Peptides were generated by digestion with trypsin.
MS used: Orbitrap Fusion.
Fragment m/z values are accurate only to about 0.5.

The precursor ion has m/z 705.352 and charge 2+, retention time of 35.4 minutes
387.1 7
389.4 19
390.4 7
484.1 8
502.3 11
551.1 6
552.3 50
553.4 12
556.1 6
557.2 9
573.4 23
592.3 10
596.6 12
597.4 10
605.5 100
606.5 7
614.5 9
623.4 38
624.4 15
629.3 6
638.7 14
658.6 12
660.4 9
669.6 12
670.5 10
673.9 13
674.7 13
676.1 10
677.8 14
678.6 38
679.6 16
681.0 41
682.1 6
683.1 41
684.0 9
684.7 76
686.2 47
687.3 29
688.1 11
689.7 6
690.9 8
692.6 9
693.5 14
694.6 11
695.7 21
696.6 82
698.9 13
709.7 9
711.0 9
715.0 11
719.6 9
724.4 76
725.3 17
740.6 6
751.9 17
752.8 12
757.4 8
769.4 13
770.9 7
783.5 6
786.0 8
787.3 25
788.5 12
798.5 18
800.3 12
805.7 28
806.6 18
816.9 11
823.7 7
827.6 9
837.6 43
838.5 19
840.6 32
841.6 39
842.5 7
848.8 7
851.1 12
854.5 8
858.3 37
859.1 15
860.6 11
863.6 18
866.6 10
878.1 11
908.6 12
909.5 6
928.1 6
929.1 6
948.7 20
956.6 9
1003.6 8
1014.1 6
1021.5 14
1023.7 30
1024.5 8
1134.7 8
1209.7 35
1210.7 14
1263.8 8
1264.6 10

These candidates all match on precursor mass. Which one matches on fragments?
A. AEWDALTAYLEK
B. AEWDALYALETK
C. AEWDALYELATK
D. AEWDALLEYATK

Answer: A
Matched b and y ions per candidate: 19 for A, 12 for B, 12 for C and 13 for D.

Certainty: confident
Peak assignments: 387.1 = b3; 389.4 = y3; 390.4 = y3 M+1; 502.3 = b4; 552.3 = y4; 553.4 = y4 M+1; 573.4 = b5; 605.5 = y10++; 623.4 = y5; 624.4 = y5 M+1; 686.2 = b6; 696.6 = prec-H2O++; 724.4 = y6; 725.3 = y6 M+1; 769.4 = b7-H2O; 787.3 = b7; 788.5 = b7 M+1; 837.6 = y7; 838.5 = y7 M+1; 858.3 = b8; 859.1 = b8 M+1; 908.6 = y8; 909.5 = y8 M+1; 1003.6 = b9-H2O; 1021.5 = b9; 1023.7 = y9; 1024.5 = y9 M+1; 1134.7 = b10; 1209.7 = y10; 1210.7 = y10 M+1; 1263.8 = b11